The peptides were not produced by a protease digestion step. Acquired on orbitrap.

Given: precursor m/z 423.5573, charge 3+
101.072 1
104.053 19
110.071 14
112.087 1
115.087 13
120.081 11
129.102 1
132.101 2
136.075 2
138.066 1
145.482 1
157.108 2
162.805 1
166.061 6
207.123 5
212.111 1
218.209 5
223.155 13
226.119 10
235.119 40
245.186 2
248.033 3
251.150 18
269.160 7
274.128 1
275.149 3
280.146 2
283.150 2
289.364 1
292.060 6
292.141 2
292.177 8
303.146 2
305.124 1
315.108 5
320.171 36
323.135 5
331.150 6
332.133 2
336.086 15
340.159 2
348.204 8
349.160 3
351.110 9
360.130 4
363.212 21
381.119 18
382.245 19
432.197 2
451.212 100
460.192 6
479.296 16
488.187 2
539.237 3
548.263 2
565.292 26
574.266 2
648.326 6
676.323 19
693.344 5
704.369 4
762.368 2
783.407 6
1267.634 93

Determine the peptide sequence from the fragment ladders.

A neutral mass of 1267.650 Da follows from the precursor at m/z 423.5573 with charge 3+.

For the y series, read from the C-terminus and start from water plus a proton (19.018):
y1 132.101: +113.083 = L/I
y2 245.186: +113.085 = L/I
y3 382.245: +137.059 = H
y4 479.296: +97.051 = P
Remaining mass between the last y ion and MH+: 789.36 = an open gap

b series (read from the N-terminus; start 1.007, a proton):
b2 320.171: +319.164 = a gap, perhaps R + Y
b3 451.212: +131.041 = M
b4 548.263: +97.051 = P
b5 676.323: +128.060 = Q

The complement of y 479.296 lies 114.05 from b 676.323: N

So far the sequence reads {319.164}MPQNPHLL, with masses in place of the unread parts. Mass does not tell L from I, so L stands for either.

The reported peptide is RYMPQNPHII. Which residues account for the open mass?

RY weighs 319.164, for the gap of 319.164.
Its calculated mass is 1267.650 Da, and the precursor gives 1267.650.

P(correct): 99%
Peak identities: 132.101 y1 | 245.186 y2 | 382.245 y3 | 479.296 y4 | 320.171 b2 | 451.212 b3 | 548.263 b4 | 676.323 b5 | 704.369 y6-NH3 | 303.146 b2-NH3 | 292.177 a2 | 648.326 a5 | 340.159 internal PQN | 348.204 internal PHI | 349.160 internal NPH | 101.072 immonium Q | 104.053 immonium M | 110.071 immonium H | 112.087 immonium R-NH3 | 136.075 immonium Y